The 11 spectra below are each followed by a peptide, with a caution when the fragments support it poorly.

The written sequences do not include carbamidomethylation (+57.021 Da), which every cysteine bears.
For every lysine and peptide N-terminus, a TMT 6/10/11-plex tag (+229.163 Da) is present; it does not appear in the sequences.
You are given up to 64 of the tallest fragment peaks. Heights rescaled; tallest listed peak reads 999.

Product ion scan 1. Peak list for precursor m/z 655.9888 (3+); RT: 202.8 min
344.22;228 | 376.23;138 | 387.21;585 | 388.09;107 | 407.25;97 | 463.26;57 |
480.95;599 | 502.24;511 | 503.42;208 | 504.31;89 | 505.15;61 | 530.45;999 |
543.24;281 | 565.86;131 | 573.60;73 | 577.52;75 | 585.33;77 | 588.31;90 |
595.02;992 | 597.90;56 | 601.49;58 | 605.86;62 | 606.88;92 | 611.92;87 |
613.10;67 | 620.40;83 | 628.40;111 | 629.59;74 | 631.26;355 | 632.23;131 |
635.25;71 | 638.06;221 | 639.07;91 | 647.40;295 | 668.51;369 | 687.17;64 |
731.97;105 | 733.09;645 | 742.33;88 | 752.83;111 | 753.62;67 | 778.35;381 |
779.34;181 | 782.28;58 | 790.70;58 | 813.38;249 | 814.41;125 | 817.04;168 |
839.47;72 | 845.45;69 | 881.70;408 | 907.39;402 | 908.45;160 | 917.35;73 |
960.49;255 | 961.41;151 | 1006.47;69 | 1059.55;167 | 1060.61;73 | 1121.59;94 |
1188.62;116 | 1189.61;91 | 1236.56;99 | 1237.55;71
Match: NPPGFAFVEFEDPRD, 0.99
Peak annotations: 530.45 [b(8)++], 595.02 [b(9)++], 733.09 [b(11)++], 480.95 [b(7)++], 387.21 [y(3)+], 502.24 [y(4)+], 907.39 [y(7)+], 778.35 [y(6)+], 668.51 [b(10)++], 631.26 [y(5)+], 960.49 [b(7)+], 813.38 [b(6)+], 344.22 [b(1)+], 503.42 [y(4)+ isotope], 779.34 [y(6)+ isotope], 1059.55 [b(8)+], 908.45 [y(7)+ isotope], 961.41 [b(7)+ isotope], 632.23 [y(5)+ isotope], 814.41 [b(6)+ isotope], 1188.62 [b(9)+], 388.09 [y(3)+ isotope], 407.25 [b(6)++], 1189.61 [b(9)+ isotope], 742.33 [b(5)+], 1060.61 [b(8)+ isotope], 1006.47 [y(8)+]

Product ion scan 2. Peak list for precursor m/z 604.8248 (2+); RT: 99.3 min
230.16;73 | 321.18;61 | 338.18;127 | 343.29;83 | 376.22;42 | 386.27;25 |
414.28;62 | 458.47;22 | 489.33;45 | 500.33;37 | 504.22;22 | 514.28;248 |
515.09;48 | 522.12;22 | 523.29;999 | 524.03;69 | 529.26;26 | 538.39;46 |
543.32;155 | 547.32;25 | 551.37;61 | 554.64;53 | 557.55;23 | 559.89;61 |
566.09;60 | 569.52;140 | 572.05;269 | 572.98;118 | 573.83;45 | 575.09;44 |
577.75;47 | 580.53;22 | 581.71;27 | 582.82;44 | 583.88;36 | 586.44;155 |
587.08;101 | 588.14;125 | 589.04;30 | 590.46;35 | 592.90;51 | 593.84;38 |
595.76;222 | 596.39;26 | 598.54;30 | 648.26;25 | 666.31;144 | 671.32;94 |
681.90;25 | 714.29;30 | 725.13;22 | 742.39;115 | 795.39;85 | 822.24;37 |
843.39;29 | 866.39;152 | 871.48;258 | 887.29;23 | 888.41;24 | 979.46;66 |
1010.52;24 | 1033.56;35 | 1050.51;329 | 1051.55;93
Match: LAEQAERY, 0.99
Peak annotations: 871.48 [b(6)+], 514.28 [b(7)++], 595.76 [p-H2O++], 543.32 [b(3)+], 866.39 [y(7)+], 666.31 [y(5)+], 338.18 [y(2)+], 742.39 [b(5)+], 671.32 [b(4)+], 795.39 [y(6)+], 343.29 [b(1)+], 414.28 [b(2)+], 321.18 [y(2)-NH3+], 538.39 [y(4)+], 386.27 [a(2)+], 648.26 [y(5)-H2O+], 1010.52 [b(7)-NH3+]

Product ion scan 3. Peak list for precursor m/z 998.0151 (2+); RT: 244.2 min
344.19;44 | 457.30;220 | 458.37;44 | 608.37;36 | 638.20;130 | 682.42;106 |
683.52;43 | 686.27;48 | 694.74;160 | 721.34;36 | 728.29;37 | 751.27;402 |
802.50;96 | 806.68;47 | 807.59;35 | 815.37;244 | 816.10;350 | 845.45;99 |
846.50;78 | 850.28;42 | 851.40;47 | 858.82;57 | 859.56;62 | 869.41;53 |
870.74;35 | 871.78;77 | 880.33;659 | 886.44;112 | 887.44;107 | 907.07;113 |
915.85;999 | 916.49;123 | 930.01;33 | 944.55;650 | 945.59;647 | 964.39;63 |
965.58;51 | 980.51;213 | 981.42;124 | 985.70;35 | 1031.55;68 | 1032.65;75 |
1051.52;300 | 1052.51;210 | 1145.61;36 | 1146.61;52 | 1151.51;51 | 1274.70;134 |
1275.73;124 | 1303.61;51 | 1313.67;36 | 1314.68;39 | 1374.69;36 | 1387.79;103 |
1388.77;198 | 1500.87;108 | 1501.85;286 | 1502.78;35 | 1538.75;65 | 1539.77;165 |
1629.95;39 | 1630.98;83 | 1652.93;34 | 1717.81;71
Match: NLPQYVSNELLEEAF, 0.99
Peak annotations: 944.55 [b(6)+], 1051.52 [y(9)+], 457.30 [b(2)+], 1052.51 [y(9)+ isotope], 1274.70 [b(9)+], 1275.73 [b(9)+ isotope], 916.49 [a(6)+], 1500.87 [b(11)+], 682.42 [b(4)+], 1387.79 [b(10)+], 845.45 [b(5)+], 1031.55 [b(7)+], 1538.75 [y(13)+], 964.39 [y(8)+], 458.37 [b(2)+ isotope], 344.19 [b(1)+], 683.52 [b(4)+ isotope], 1629.95 [b(12)+], 1313.67 [y(11)+], 1145.61 [b(8)+], 608.37 [y(5)+], 721.34 [y(6)+]

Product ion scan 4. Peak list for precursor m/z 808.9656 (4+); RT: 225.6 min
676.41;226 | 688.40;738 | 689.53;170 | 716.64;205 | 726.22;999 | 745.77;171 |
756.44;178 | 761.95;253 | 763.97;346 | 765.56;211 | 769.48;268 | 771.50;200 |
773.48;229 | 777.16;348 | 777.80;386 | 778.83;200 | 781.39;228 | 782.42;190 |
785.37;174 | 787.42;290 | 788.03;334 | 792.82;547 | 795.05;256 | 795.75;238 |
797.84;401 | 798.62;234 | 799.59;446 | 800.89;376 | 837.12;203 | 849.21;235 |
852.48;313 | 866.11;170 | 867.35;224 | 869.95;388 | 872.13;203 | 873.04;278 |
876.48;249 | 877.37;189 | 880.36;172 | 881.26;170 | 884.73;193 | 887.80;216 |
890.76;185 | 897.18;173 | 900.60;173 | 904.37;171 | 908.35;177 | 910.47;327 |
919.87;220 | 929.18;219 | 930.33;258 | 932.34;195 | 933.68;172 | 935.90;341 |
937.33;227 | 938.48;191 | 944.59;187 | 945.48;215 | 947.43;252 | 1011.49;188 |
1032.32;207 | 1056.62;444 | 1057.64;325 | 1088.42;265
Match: none found

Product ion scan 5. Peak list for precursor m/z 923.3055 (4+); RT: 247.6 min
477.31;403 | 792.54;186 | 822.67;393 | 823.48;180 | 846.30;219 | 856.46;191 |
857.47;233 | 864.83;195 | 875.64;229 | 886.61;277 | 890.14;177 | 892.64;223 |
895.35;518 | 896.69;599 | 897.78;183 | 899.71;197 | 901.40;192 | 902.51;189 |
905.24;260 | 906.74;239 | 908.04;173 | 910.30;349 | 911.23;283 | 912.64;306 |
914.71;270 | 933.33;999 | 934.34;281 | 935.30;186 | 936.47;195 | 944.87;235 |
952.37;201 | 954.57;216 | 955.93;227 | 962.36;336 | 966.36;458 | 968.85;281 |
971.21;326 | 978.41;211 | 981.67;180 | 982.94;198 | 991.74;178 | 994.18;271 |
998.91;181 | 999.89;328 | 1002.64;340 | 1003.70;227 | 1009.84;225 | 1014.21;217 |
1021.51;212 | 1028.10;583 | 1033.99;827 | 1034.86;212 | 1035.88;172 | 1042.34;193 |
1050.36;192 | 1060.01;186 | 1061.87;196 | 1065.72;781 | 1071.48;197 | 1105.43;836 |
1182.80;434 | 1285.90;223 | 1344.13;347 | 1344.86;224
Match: LPPGPTPLPIIGNFLQIDVKNISQSLTK picked at isotope +2, 0.75
Peak annotations: 966.36 [y(22)+++], 477.31 [y(2)+], 822.67 [b(14)++], 1344.13 [y(20)++], 1002.64 [b(8)+], 999.89 [b(17)++], 1003.70 [b(8)+ isotope], 892.64 [y(6)+], 846.30 [y(11)++], 792.54 [b(6)+]

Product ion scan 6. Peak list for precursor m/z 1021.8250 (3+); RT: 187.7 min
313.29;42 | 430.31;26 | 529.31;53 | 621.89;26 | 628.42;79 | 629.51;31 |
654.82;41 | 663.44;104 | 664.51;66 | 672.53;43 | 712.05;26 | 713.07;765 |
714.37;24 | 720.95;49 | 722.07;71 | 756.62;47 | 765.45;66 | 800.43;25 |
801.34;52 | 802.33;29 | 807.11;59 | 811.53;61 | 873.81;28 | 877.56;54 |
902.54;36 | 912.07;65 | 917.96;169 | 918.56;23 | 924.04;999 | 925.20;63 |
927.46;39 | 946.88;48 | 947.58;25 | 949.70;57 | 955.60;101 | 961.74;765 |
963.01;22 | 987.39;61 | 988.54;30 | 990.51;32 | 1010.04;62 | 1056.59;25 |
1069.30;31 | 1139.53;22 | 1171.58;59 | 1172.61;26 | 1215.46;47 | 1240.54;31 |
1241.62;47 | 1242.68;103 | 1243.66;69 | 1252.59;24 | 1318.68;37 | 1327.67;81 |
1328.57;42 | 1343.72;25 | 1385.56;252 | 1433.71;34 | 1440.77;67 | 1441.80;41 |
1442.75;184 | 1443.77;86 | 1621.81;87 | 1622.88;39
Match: TVVVNCNPETVSTDFDECDKLY, 0.90
Peak annotations: 713.07 [b(11)-H2O++], 1385.56 [b(20)++], 1442.75 [b(11)+], 663.44 [b(10)-H2O++], 1242.68 [b(9)+], 1621.81 [y(11)+], 1443.77 [b(11)+ isotope], 628.42 [b(4)+], 722.07 [b(11)++], 1243.66 [b(9)+ isotope], 765.45 [b(12)++], 811.53 [y(11)++], 1171.58 [y(7)+], 529.31 [b(3)+], 927.46 [y(5)+], 1622.88 [y(11)+ isotope], 1318.68 [y(8)+], 902.54 [b(6)+], 1433.71 [y(9)+], 629.51 [b(4)+ isotope], 1172.61 [y(7)+ isotope], 430.31 [b(2)+], 1343.72 [b(10)+], 1056.59 [y(6)+]

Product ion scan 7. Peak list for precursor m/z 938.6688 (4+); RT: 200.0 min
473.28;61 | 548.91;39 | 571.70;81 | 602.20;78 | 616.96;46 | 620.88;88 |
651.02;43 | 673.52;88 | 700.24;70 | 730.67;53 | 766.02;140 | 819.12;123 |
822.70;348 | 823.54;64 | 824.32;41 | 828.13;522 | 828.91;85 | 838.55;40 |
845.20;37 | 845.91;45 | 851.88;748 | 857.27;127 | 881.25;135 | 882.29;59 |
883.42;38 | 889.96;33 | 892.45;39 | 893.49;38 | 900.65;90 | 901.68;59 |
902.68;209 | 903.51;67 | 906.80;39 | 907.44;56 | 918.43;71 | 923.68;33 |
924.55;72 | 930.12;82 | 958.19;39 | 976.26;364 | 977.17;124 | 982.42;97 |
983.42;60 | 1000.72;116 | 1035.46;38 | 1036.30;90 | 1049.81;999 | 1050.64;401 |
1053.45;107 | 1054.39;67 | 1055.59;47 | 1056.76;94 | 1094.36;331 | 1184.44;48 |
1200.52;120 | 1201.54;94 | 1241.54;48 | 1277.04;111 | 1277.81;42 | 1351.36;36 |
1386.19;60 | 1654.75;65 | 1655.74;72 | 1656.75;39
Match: QTFTGHESDINAICFFPN(deam)GNAFATGSDDATCR, 0.75; else QTFTGHESDIN(deam)AICFFPNGNAFATGSDDATCR, 0.10; else QTFTGHESDINAICFFPNGN(deam)AFATGSDDATCR, 0.10
Same sequence; the site is what is uncertain.
Peak annotations (first sequence): 1049.81 [b(16)++ or y(29)+++], 828.13 [y(16)++], 976.26 [b(15)++], 822.70 [b(13)++], 902.68 [b(14)++], 766.02 [b(12)++], 881.25 [y(8)+], 819.12 [y(16)-H2O++], 1200.52 [y(11)+], 1277.04 [b(21)++], 1053.45 [y(10)+], 982.42 [y(9)+], 1201.54 [y(11)+ isotope], 1036.30 [y(10)-NH3+], 673.52 [b(10)++], 1655.74 [y(16)+ isotope], 1054.39 [y(10)+ isotope], 1654.75 [y(16)+], 983.42 [y(9)+ isotope], 882.29 [y(8)+ isotope], 616.96 [b(9)++], 892.45 [y(17)-H2O++], 1035.46 [y(10)-H2O+]

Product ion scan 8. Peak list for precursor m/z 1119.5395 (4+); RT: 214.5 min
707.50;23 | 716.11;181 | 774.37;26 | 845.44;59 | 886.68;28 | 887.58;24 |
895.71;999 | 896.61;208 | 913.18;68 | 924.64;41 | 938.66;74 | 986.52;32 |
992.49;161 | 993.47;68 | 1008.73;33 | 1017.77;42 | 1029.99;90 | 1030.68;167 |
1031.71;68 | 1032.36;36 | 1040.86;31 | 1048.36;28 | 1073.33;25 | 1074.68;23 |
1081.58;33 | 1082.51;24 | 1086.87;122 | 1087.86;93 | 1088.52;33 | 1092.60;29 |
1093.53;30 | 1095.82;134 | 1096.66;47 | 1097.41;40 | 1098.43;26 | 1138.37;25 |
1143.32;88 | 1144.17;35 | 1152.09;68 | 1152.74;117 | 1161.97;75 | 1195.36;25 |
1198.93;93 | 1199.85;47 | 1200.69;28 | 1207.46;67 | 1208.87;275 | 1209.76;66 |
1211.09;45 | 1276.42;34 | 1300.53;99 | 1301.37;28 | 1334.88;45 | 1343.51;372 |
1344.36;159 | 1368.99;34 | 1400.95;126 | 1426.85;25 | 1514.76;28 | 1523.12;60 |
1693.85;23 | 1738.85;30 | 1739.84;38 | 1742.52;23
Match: SNTGGQAFPQCVFDHWQILPGDPFDNSSRPSQVVAETR picked at isotope +1, 0.15; else SNTGGQAFPQCVFDHWQILPGDPFDN(deam)SSRPSQVVAETR, 0.10; else SNTGGQAFPQCVFDHWQ(deam)ILPGDPFDNSSRPSQVVAETR, 0.10
Peak annotations (first sequence): 895.71 [y(16)++], 1343.51 [b(22)++], 1208.87 [b(19)++], 716.11 [y(13)++], 992.49 [b(8)+], 1095.82 [b(17)++], 1086.87 [y(20)++ or y(28)+++], 1300.53 [y(23)++], 1029.99 [y(19)++], 1143.32 [y(21)++], 993.47 [b(8)+ isotope], 1152.09 [b(18)++], 845.44 [b(7)+], 1739.84 [b(14)+ isotope], 986.52 [y(9)+], 1738.85 [b(14)+], 774.37 [b(6)+]

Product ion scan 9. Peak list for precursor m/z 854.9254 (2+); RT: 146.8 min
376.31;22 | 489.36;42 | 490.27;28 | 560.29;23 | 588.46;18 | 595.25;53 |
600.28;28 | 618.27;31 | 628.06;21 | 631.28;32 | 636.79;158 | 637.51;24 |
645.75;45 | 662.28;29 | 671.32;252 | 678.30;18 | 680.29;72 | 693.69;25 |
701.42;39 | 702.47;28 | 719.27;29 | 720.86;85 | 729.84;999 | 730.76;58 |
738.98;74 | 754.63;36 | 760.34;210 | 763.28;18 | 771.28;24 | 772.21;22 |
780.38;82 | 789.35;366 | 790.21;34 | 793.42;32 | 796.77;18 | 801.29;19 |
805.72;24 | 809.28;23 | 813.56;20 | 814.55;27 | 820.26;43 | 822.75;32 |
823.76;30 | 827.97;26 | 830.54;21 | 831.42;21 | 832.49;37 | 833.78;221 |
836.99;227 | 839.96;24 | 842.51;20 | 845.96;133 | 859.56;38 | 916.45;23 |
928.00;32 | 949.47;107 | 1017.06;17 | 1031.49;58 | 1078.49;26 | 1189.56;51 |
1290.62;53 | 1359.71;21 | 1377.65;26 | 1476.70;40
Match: SQDAEVGDGTTSVTL, 0.99
Peak annotations: 760.34 [b(5)+], 845.96 [p-H2O++], 949.47 [y(10)+], 1031.49 [b(8)+], 1290.62 [b(11)+], 1189.56 [b(10)+], 1476.70 [b(13)+], 859.56 [b(6)+], 832.49 [y(9)-H2O+], 793.42 [y(8)+], 631.28 [b(4)+], 1078.49 [y(11)+], 1377.65 [b(12)+], 916.45 [b(7)+], 560.29 [b(3)+], 1359.71 [b(12)-H2O+], 842.51 [b(6)-NH3+]

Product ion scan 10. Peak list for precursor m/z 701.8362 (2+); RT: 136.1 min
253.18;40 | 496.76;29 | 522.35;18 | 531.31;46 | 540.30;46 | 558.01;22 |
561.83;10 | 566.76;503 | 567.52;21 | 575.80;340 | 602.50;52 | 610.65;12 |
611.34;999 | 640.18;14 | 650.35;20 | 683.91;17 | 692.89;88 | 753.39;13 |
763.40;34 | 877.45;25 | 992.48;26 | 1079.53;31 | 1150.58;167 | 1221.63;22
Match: EYQLNDSAAY, 0.90
Peak annotations: 1150.58 [b(8)+], 692.89 [p-H2O++], 253.18 [y(2)+], 763.40 [b(4)+], 1079.53 [b(7)+], 992.48 [b(6)+], 877.45 [b(5)+], 1221.63 [b(9)+], 650.35 [b(3)+], 522.35 [b(2)+], 753.39 [y(7)+]

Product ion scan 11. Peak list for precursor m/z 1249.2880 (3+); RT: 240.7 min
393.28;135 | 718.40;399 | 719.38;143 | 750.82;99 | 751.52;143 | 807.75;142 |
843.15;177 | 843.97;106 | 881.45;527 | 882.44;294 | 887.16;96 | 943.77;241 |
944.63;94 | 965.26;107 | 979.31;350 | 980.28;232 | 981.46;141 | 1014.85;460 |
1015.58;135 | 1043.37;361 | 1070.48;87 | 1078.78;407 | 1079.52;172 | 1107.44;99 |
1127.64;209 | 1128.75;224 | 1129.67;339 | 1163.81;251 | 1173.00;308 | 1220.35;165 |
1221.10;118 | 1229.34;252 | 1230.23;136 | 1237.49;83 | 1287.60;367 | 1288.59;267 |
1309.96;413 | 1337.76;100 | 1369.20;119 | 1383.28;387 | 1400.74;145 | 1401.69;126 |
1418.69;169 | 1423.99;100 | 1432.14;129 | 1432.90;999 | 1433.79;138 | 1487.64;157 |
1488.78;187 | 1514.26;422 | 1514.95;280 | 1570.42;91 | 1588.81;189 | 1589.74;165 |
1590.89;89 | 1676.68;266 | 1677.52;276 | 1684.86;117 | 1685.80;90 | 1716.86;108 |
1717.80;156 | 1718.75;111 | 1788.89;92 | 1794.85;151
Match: TQFWRYFAGN(deam)LASGGAAGATSLCFVYPLDFAR picked at isotope +1, 0.75; else TQ(deam)FWRYFAGNLASGGAAGATSLCFVYPLDFAR picked at isotope +1, 0.15
Peak annotations (first sequence): 1432.90 [b(25)++], 881.45 [y(7)+], 1014.85 [b(17)++], 1514.26 [b(26)++], 1309.96 [b(23)++], 1078.78 [b(19)++], 718.40 [y(6)+], 1383.28 [b(24)++], 1287.60 [y(10)+], 1043.37 [b(18)++], 979.31 [b(16)++], 1129.67 [b(20)++], 1173.00 [b(21)++], 882.44 [y(7)+ isotope], 1288.59 [y(10)+ isotope], 1676.68 [b(29)++], 1127.64 [y(9)+], 1588.81 [y(13)+], 1589.74 [y(13)+ isotope], 1487.64 [y(12)+], 1400.74 [y(11)+], 719.38 [y(6)+ isotope], 751.52 [b(10)++], 393.28 [y(3)+], 1401.69 [y(11)+ isotope], 1716.86 [y(15)+], 887.16 [b(13)++], 1570.42 [y(29)++]

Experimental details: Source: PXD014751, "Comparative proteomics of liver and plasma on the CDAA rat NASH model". The sample is from Rattus norvegicus. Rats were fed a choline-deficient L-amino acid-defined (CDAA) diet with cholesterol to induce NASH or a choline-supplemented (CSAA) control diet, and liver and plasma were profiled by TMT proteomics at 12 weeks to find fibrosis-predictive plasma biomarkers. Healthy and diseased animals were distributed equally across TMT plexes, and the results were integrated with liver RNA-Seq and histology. Sample conditions: strain: Han Wistar (RjHan:WI); time: 12 weeks on diet; diet: CDAA and CSAA animals mixed in one TMT plex. Proteins were proteolysed with trypsin. Instrument: Orbitrap Fusion Lumos, CID. Fragment tolerance: 0.5 m/z.